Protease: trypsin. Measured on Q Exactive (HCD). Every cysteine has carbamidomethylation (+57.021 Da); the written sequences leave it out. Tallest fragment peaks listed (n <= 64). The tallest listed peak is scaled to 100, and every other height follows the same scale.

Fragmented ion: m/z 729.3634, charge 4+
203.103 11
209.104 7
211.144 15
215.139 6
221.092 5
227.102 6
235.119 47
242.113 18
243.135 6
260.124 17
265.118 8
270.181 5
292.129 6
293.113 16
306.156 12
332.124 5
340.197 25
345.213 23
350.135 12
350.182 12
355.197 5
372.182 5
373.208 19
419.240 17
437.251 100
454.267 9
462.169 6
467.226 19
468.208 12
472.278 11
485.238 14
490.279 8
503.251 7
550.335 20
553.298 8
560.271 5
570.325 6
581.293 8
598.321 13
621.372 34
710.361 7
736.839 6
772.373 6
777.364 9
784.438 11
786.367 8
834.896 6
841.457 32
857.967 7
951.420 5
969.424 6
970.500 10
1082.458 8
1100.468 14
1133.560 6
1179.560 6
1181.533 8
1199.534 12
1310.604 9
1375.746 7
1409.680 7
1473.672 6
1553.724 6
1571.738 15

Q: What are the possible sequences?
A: TTGIVMDSGDGVTHTVPIYEGYALPHAI
Assignment confidence: high
Competing matches: none close

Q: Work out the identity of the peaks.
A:
b2	203.103
int HA	209.104
int PI	211.144
int GY	221.092
int PH	235.119
b3-H2O	242.113
b3	260.124
int YE-CO	265.118
int GIV	270.181
int GYA	292.129
int YE	293.113
int PHA	306.156
int YEG-H2O	332.124
y3	340.197
a4	345.213
int YEG	350.135
b4-H2O	355.197
b4	373.208
y4-H2O	419.240
y4	437.251
b5-H2O	454.267
b5	472.278
int PIYE	503.251
y5	550.335
int PIYEG	560.271
y6	621.372
b15++	736.839
b16-H2O++	777.364
y7	784.438
b16++	786.367
b17++	834.896
y8	841.457
y9	970.500
y10	1133.560
b16-H2O	1553.724
b16	1571.738

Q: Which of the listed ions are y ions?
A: y3, y4, y5, y6, y7, y8, y9 and y10.

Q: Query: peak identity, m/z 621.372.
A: m/z 621.372 is labelled y6, which refers to the last 6 residues (ALPHAI), charge 1+.

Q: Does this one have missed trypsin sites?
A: Missed cleavages: none.

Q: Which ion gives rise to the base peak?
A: The identity of the m/z 437.251 peak is y4: the last 4 residues (PHAI), charge 1+.